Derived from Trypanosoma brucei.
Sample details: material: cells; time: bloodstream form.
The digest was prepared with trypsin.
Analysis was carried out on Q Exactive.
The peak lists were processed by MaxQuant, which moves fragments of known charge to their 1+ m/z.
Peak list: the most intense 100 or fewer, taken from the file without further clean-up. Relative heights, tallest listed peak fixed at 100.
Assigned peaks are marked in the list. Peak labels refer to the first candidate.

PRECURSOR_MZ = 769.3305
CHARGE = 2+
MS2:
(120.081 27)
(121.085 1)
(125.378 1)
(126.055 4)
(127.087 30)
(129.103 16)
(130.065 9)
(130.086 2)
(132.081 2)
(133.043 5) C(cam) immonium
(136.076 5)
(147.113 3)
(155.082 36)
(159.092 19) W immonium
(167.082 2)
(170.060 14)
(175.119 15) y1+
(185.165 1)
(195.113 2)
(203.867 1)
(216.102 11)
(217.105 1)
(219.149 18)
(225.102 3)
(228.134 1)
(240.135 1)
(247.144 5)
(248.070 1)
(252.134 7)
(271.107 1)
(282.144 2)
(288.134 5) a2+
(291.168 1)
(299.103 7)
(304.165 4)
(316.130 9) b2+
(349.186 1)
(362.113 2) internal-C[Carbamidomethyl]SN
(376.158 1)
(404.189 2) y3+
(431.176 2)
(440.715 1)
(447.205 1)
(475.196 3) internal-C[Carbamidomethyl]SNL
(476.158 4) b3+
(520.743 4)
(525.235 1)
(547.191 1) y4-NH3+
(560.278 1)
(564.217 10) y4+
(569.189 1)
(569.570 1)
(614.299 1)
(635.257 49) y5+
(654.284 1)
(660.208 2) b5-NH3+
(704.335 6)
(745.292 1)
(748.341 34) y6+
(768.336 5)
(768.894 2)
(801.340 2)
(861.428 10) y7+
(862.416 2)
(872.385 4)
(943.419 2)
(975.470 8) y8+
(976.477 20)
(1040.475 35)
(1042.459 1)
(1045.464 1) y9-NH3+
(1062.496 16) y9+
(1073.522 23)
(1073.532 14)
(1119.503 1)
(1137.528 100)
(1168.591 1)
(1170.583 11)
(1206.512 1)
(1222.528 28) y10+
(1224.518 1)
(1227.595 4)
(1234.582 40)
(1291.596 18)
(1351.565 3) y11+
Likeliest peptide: WEC[Carbamidomethyl]SNLIAC[Carbamidomethyl]NDR, probability 0.99
Monoisotopic mass: 1536.6449 Da | Protein: Coronin (Tb08.28F14.610, Q57W63) | Location: 54-65 | Species: Trypanosoma brucei